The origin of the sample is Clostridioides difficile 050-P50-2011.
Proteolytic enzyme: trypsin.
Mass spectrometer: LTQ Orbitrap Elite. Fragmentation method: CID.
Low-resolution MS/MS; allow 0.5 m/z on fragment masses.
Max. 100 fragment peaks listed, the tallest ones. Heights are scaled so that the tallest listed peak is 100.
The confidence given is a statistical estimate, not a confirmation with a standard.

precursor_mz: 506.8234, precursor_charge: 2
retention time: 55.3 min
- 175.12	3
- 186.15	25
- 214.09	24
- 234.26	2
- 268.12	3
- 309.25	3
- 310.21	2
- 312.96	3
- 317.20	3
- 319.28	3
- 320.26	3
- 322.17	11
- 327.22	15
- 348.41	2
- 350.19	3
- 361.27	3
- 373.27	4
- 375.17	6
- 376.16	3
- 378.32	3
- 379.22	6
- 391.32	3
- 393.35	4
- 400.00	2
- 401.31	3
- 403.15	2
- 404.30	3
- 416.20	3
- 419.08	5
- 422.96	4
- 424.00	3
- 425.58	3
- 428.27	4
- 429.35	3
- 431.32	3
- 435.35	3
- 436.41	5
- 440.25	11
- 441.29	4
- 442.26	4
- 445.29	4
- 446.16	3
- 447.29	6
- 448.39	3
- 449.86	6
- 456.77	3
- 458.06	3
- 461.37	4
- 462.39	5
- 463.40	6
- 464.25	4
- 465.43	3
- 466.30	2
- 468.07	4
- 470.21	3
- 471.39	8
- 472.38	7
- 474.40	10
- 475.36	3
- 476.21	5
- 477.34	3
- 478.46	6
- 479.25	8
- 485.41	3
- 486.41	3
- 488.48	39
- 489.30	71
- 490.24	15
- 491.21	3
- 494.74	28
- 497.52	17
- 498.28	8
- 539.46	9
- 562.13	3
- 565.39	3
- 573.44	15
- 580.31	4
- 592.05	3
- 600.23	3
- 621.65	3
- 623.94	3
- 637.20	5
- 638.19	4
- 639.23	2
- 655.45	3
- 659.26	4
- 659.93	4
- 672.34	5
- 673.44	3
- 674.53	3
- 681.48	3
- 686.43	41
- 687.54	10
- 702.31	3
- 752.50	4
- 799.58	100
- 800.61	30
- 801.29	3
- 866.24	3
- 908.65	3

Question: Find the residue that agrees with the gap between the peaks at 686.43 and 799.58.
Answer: Peak-to-peak difference 113.15; matches leucine or isoleucine (L/I), residue mass 113.08.

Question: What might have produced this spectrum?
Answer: NVLLVVVEK
Estimated confidence: very strong

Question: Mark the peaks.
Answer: y7 = 799.58, y6 = 686.43, y7 13C = 800.61, a2 = 186.15, b2 = 214.09, b3 = 327.22, y5 = 573.44, b4 = 440.25, y4 = 474.40, y6 13C = 687.54, b5 = 539.46, y3 = 375.17, b4 13C = 441.29, y4 13C = 475.36, b3-H2O = 309.25